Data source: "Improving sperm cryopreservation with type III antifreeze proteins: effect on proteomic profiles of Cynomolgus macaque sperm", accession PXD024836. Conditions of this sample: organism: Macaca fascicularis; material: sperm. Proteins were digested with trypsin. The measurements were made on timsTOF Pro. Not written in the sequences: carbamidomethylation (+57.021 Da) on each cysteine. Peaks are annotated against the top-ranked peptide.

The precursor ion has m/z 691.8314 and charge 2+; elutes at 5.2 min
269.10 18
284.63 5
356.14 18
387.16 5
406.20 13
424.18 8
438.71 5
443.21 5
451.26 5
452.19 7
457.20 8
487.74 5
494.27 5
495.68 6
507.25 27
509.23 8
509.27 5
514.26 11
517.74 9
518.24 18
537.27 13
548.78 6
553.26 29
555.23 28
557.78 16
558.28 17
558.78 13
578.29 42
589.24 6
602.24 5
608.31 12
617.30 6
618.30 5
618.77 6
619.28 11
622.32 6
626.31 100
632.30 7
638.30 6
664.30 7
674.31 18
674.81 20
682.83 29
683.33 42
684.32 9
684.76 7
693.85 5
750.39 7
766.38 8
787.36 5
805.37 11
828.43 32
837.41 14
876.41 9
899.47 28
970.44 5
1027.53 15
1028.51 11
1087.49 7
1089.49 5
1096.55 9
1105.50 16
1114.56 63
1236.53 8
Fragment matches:
mz,ion
507.25,y5
578.29,y6 +A
828.43,y8 +HL
899.47,y9 +A
1027.53,y10 +Q
514.26,y10++
1114.56,y11 +S
557.78,y11++
626.31,y12++ +H
269.10,b2 +MH
356.14,b3 +S
555.23,b5 +QA
805.37,b7 +HL
876.41,b8 +A
438.71,b8++
517.74,b10++ +TG
1105.50,b11 +A
553.26,b11++
1236.53,b12 +M
618.77,b12++
406.20,y8-NH3++
1096.55,y11-H2O
548.78,y11-H2O++
617.30,y12-H2O++
787.36,b7-H2O
509.23,b10-NH3++
1087.49,b11-H2O
682.83,precursor-H2O++
558.28,y11++ iso1
683.33,precursor-H2O++ iso1
Rank 1: MHSQAHLATGAMK
Match probability: 0.99
Formula: C57H95N19O17S2
Error: -8.1 ppm
Share of listed intensity explained: 69%
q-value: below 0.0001
Neutral mass: 1381.648 Da